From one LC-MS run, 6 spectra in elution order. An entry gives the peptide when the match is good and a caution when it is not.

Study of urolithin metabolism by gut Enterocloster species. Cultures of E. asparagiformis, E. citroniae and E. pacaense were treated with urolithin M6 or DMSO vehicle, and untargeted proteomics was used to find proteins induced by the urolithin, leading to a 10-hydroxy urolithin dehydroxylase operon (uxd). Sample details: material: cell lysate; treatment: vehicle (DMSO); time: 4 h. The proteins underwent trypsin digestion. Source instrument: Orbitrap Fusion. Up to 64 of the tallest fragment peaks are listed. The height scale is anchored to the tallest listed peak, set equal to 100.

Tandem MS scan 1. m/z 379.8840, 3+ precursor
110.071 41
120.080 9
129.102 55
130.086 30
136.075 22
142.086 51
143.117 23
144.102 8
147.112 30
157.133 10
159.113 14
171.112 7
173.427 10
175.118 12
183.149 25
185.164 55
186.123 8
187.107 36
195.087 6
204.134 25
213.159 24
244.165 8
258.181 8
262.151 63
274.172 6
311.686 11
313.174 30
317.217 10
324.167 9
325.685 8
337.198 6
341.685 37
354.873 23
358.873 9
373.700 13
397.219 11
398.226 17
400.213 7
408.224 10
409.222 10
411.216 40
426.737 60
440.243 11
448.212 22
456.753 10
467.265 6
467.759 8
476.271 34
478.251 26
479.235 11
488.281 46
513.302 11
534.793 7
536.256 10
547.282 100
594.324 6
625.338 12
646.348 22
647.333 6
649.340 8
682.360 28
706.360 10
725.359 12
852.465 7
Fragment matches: 147.112 [y1 +K], 204.134 [y2 +G], 317.217 [y3 +L], 159.113 [y3^2], 488.281 [y5 +GN], 625.338 [y6 +H], 313.174 [y6^2], 682.360 [y7 +G], 341.685 [y7^2], 398.226 [y8^2 +L], 852.465 [y9 +G], 426.737 [y9^2], 476.271 [y10^2 +V], 513.302 [b5], 325.685 [b6^2 +H], 411.216 [b8^2 +GN], 467.759 [b9^2 +L], 129.102 [y1-H2O], 130.086 [y1-NH3], 186.123 [y2-H2O], 187.107 [y2-NH3], 258.181 [a2], 143.117 [internal-GL-CO], 171.112 [internal-GL], 195.087 [internal-GH], 110.071 [Imm-H]
Ranking:
1) K(cm)VGLGHGNLGK (confidence 75%)
Observed mass: 1136.630 Da

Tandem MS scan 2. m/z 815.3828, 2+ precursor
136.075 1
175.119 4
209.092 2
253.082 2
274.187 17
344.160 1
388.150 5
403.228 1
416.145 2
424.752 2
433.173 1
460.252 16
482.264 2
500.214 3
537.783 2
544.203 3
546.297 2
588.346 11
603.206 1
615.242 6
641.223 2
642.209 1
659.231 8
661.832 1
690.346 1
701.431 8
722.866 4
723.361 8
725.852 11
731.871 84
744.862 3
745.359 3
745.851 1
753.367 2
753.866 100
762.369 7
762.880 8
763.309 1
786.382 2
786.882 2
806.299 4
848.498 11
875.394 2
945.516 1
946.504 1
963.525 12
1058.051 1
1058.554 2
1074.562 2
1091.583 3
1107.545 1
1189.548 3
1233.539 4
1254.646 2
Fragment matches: 175.119 [y1 +R], 274.187 [y2 +V], 403.228 [y3 +E], 460.252 [y4 +G], 588.346 [y5 +K], 701.431 [y6 +L], 848.498 [y7 +F], 424.752 [y7^2], 136.075 [Imm-Y]
Ranking:
1) MDN(deam)YQEFLKGEVR (confidence 50%)
2) MDNYQ(deam)EFLKGEVR (confidence 40%)
Observed mass: 1628.751 Da

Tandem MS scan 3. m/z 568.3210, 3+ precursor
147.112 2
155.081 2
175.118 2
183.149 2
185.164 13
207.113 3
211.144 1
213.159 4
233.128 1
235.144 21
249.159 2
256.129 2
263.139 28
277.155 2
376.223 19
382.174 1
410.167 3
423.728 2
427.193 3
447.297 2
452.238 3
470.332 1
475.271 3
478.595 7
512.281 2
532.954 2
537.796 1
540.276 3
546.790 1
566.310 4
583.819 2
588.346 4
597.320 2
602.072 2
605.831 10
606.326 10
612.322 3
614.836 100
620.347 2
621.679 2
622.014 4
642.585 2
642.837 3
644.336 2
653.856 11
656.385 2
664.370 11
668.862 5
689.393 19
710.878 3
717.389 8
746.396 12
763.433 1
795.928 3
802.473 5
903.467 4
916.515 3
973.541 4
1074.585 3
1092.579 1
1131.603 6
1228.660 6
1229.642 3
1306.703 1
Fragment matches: 175.118 [y1 +R], 588.346 [y4 +INK(cm)], 689.393 [y5 +T], 802.473 [y6 +I], 916.515 [y7 +N], 973.541 [y8 +G], 1074.585 [y9 +T], 537.796 [y9^2], 1131.603 [y10 +G], 566.310 [y10^2], 1228.660 [y11 +P], 614.836 [y11^2], 664.370 [y12^2 +V], 263.139 [b2 +VY], 376.223 [b3 +L], 605.831 [y11-H2O^2], 606.326 [y11-NH3^2], 235.144 [a2], 155.081 [internal-PG], 185.164 [internal-LV-CO], 213.159 [internal-LV], 249.159 [internal-YL-CO], 256.129 [internal-PGT], 277.155 [internal-YL], 427.193 [internal-PGTGN], 540.276 [internal-PGTGNI]
Ranking:
1) VYLVPGTGNITINK(cm)R (confidence 70%)
Observed mass: 1701.941 Da

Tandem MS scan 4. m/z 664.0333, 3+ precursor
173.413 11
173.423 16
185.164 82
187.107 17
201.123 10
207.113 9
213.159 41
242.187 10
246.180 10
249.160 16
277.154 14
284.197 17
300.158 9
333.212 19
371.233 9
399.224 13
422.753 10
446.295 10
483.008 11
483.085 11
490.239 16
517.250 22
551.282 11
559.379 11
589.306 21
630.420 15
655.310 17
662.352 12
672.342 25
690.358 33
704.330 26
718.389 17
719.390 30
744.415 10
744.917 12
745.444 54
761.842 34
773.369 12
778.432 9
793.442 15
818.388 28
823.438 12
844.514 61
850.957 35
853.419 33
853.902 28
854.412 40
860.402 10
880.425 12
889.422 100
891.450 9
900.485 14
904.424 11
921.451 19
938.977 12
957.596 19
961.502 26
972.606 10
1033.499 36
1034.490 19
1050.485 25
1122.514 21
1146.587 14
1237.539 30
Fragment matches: 333.212 [y2 +KK(cm)], 446.295 [y3 +I], 559.379 [y4 +L], 630.420 [y5 +A], 745.444 [y6 +D], 844.514 [y7 +V], 422.753 [y7^2], 957.596 [y8 +I], 242.187 [b2 +LK], 371.233 [b3 +E], 662.352 [b5 +QY], 1033.499 [b8 +QNE], 517.250 [b8^2], 1146.587 [b9 +I], 187.107 [y1-H2O], 773.369 [b6-NH3], 300.158 [internal-DAL], 399.224 [internal-IVDA]
Ranking:
1) LKEQYQNEIVDALIKK(cm) (confidence 40%)
2) LKEQYQNEIVDALIK(cm)K (confidence 35%)
Too few site-determining ions to place the modification firmly.
Observed mass: 1989.078 Da

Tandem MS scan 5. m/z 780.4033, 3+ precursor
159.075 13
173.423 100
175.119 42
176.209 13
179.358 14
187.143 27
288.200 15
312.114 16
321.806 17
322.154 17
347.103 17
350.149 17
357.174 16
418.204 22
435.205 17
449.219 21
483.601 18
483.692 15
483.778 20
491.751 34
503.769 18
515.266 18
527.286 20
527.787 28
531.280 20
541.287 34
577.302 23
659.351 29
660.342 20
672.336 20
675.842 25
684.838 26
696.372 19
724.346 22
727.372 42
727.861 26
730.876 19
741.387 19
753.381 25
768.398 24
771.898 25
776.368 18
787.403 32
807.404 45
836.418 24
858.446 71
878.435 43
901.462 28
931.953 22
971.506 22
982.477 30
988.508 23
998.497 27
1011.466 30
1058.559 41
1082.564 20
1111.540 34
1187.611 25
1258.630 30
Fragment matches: 175.119 [y1 +R], 418.204 [y3 +EN], 531.280 [y4 +L], 659.351 [y5 +Q], 787.403 [y6 +Q], 858.446 [y7 +A], 1058.559 [y9 +SI], 1187.611 [y10 +E], 1258.630 [y11 +A], 435.205 [b7^2], 982.477 [b8 +L], 491.751 [b8^2], 541.287 [b9^2 +V], 684.838 [b12^2 +AES], 741.387 [b13^2 +I], 727.372 [y13-NH3^2], 675.842 [b12-H2O^2], 768.398 [b14-NH3^2], 357.174 [internal-LEN]
Ranking:
1) RPDK(cm)DAQLVAESIAQQLENR (confidence 65%)
Observed mass: 2338.188 Da

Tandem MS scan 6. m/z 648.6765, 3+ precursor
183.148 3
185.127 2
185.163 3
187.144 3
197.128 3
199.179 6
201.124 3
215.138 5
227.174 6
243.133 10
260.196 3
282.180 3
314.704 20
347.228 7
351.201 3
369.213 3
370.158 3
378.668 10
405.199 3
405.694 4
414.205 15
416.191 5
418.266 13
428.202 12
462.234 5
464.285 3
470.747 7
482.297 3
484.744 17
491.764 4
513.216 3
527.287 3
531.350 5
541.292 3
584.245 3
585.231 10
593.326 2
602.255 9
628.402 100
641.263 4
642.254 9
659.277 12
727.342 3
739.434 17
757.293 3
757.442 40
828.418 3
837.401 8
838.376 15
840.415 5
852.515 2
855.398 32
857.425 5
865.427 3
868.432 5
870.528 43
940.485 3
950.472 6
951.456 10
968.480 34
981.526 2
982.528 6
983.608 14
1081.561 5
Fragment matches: 260.196 [y2 +LK], 347.228 [y3 +S], 418.266 [y4 +A], 531.350 [y5 +I], 628.402 [y6 +P], 314.704 [y6^2], 757.442 [y7 +E], 870.528 [y8 +L], 983.608 [y9 +L], 201.124 [y4-NH3^2], 739.434 [y7-H2O], 852.515 [y8-H2O], 185.127 [internal-IA], 197.128 [internal-PV], 199.179 [internal-LL-CO], 215.138 [internal-LE-CO], 227.174 [internal-LL], 243.133 [internal-LE], 282.180 [internal-PIA], 369.213 [internal-PIAS], 482.297 [internal-PIASL]
Ranking:
1) Q(deam)GFMDANPVLLEPIASLK (confidence 50%)
2) QGFMDAN(deam)PVLLEPIASLK (confidence 40%)
Observed mass: 1943.008 Da